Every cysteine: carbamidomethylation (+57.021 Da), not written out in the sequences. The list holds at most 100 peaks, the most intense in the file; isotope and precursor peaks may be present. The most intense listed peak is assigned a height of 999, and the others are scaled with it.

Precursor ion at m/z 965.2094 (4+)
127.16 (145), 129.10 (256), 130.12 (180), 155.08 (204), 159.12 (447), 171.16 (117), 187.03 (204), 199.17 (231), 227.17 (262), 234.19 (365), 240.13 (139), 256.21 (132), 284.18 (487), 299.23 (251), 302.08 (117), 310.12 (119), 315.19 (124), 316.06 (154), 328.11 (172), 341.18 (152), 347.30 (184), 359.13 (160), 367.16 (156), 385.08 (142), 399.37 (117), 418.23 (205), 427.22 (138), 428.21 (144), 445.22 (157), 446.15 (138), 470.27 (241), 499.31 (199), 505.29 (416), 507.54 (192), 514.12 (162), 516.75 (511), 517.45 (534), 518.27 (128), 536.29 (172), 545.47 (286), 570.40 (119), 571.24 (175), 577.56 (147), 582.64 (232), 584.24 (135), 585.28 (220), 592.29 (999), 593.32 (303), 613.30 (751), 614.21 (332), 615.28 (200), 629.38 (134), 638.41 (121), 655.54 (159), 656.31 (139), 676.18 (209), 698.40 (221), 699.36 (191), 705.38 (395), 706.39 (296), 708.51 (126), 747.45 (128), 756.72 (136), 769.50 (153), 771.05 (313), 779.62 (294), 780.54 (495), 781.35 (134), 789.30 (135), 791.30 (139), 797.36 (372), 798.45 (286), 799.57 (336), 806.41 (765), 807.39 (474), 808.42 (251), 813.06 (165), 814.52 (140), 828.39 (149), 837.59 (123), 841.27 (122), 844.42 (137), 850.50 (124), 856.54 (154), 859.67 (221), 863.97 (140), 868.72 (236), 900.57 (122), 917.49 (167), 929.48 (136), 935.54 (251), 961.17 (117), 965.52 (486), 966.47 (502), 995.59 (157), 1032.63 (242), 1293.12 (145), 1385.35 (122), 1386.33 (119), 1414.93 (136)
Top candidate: VAQKGEPSPTWESNITEKDSDPADGEGPETLSSALSK, probability 99%
Monoisotopic mass: 3856.8127 Da | Precursor error: -1.1 ppm | Share of listed intensity explained: 40% | Bonds covered: 19 of 36 | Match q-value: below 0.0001 | Neutral mass: 3856.808 Da | Stretches of unproven order: V1-A2, G5-E6, P7-S8, P9-T10, W11-I15, T16-S20, D21-D24, G25-E26, S36-K37
Labelled peaks:
129.10 → y1-H2O
159.12 → imm W
171.16 → b2
234.19 → y2
299.23 → b3
347.30 → y3
399.37 → b8 2+
418.23 → y4
427.22 → b4
505.29 → y5
516.75 → y10 2+
545.47 → y11 2+
585.28 → a6
592.29 → y6
593.32 → y6 isotope
613.30 → b6
614.21 → b6 isotope
638.41 → y13 2+
705.38 → y7
797.36 → b8
806.41 → y8
807.39 → y8 isotope
813.06 → b15 2+
837.59 → y17 2+
917.49 → y9-H2O
935.54 → y9
995.59 → b10
1032.63 → y10
1385.35 → b26 2+

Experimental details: The proteins were cleaved with trypsin. Ion dissociation was performed by HCD. MS2 resolution: low (0.5 m/z tolerance).